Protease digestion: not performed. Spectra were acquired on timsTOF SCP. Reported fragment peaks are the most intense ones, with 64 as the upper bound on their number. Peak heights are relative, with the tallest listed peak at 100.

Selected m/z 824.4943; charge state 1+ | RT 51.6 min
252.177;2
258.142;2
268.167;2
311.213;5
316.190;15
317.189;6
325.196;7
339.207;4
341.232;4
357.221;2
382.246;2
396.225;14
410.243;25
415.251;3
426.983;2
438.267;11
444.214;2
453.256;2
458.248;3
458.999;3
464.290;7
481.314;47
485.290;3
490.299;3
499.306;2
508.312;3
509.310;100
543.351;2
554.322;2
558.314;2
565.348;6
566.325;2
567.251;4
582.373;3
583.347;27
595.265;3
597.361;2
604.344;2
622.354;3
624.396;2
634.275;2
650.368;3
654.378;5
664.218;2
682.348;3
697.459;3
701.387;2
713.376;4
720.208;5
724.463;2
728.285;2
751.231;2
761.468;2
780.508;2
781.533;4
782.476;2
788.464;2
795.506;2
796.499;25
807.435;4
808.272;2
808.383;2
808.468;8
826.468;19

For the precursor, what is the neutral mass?
Applying (m/z − 1.00728) × 1 yields 823.487 Da.

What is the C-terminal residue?
Leucine or isoleucine, L/I.

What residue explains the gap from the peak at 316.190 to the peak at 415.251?
Difference 99.061, in line with valine (V) (residue mass 99.068).

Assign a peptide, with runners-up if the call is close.
* GIAPAVPSI: high

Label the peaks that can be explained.
| m/z | ion |
|---|---|
| 316.190 | y3 |
| 415.251 | y4 |
| 583.347 | y6 |
| 654.378 | y7 |
| 339.207 | b4 |
| 410.243 | b5 |
| 509.310 | b6 |
| 565.348 | y6-H2O |
| 311.213 | a4 |
| 382.246 | a5 |
| 481.314 | a6 |
| 807.435 | p-NH3 |
| 268.167 | int(PAV) |
| 317.189 | y3 isotope |